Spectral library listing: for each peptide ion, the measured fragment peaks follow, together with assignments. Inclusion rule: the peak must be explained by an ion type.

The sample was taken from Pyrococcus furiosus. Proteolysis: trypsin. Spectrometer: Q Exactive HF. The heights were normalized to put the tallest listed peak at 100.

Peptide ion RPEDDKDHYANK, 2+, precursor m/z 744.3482
<peaks>
* 254.162:19 b2
* 261.156:39 y2
* 332.189:42 y3
* 497.219:24 b8++
* 498.230:19 b4
* 578.752:44 b9++
* 613.256:16 b5
* 614.274:71 b10++
* 632.318:27 y5
* 662.779:22 b11-NH3++
* 671.291:21 b11++
* 735.344:21 parent-H2O++
* 735.840:37 parent-NH3++
* 856.376:100 b7
* 993.435:21 b8
* 1156.495:26 b9
</peaks>
Confidence: almost certain, 99%

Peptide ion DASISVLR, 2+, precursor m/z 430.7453
<peaks>
* 112.086:2 imm. R-NH3
* 158.092:5 y1-NH3
* 159.078:92 a2
* 169.060:2 b2-H2O
* 173.129:42 internal SI-CO
* 175.119:33 y1
* 183.113:3 internal SI-H2O
* 201.123:9 internal SI
* 246.109:3 a3
* 256.092:20 b3-H2O
* 271.177:17 y2-NH3
* 274.103:13 b3
* 300.191:2 internal ISV
* 328.707:3 y6-H2O++
* 370.245:2 y3-NH3
* 456.293:2 y4-H2O
* 457.277:4 y4-NH3
* 474.303:100 y4
* 587.387:30 y5
* 656.411:4 y6-H2O
* 674.418:57 y6
</peaks>
Confidence: almost certain, 99%